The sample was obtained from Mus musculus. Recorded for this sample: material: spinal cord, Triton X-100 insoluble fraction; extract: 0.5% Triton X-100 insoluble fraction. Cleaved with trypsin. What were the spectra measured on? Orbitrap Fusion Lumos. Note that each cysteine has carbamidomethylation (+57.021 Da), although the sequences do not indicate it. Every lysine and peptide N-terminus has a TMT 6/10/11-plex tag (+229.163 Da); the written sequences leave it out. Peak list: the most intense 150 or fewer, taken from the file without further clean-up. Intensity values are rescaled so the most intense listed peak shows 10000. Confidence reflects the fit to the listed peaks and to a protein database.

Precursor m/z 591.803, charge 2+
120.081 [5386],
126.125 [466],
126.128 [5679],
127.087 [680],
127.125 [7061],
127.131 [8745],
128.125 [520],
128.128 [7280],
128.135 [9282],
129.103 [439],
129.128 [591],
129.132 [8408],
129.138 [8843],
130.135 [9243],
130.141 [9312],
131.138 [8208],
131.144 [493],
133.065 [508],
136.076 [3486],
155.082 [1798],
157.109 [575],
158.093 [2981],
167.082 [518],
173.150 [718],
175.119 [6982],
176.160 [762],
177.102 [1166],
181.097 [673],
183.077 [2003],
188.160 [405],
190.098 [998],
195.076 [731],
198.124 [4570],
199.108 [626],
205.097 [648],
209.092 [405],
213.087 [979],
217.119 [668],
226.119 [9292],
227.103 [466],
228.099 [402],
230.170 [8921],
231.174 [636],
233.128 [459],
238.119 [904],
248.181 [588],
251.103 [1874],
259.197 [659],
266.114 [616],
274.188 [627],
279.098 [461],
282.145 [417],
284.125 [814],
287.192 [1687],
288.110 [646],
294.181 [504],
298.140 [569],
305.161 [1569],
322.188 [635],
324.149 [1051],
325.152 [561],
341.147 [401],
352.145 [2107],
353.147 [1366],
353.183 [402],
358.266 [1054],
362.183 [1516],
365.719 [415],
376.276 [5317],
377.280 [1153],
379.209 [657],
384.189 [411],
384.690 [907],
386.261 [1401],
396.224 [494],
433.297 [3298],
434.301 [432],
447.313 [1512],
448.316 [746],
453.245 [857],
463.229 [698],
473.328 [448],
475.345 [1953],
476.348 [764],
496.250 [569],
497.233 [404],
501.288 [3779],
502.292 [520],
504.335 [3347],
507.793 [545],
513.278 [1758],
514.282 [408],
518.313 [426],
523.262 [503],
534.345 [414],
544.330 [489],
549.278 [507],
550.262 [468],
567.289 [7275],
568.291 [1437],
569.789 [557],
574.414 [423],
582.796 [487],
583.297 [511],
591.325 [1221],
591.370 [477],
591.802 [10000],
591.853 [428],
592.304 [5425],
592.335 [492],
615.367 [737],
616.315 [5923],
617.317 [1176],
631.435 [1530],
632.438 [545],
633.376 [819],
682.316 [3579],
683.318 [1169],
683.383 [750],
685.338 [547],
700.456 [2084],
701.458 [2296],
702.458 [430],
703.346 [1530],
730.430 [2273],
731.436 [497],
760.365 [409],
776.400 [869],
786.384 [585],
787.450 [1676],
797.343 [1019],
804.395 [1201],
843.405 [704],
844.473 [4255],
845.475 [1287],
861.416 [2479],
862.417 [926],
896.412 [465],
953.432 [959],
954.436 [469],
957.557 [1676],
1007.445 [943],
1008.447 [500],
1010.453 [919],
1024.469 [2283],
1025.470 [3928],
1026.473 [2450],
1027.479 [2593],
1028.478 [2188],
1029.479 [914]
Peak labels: 175.12 y1; 322.19 y2; 379.21 y3; 567.29 y5; 682.32 y6; 797.34 y7; 896.41 y8; 287.19 b1; 386.26 b2; 501.29 b3; 616.32 b4; 703.35 b5; 804.40 b6; 861.42 b7; 157.11 y1-H2O; 158.09 y1-NH3; 305.16 y2-NH3; 362.18 y3-NH3; 463.23 y4-NH3; 549.28 y5-H2O; 550.26 y5-NH3; 685.34 b5-H2O; 786.38 b6-H2O; 843.41 b7-H2O; 259.20 a1; 358.27 a2; 776.40 a6; 582.80 prec-H2O²⁺; 591.80 prec²⁺; 120.08 imm. F; 230.17 whole tag; 126.13 reporter; 126.13 reporter; 127.13 reporter; 127.13 reporter; 128.13 reporter; 128.13 reporter; 128.14 reporter; 129.13 reporter; 129.13 reporter; 129.14 reporter; 130.14 reporter; 130.14 reporter; 131.14 reporter; 131.14 reporter; 231.17 whole tag+i; 502.29 b3+i; 568.29 y5+i; 583.30 prec-H2O²⁺+i; 592.30 prec²⁺+i; 617.32 b4+i; 683.32 y6+i; 862.42 b7+i
Likeliest peptide: GVDDSTGFR (prob. 99%)
PTMs: only the fixed ones
Molecular formula: C47[13C]4H80N13[15N]O18
Monoisotopic mass: 1181.5880 Da
Share of listed intensity explained: 59%
Cleavages seen: 8 of 8
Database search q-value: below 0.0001
Measured neutral mass: 1181.591 Da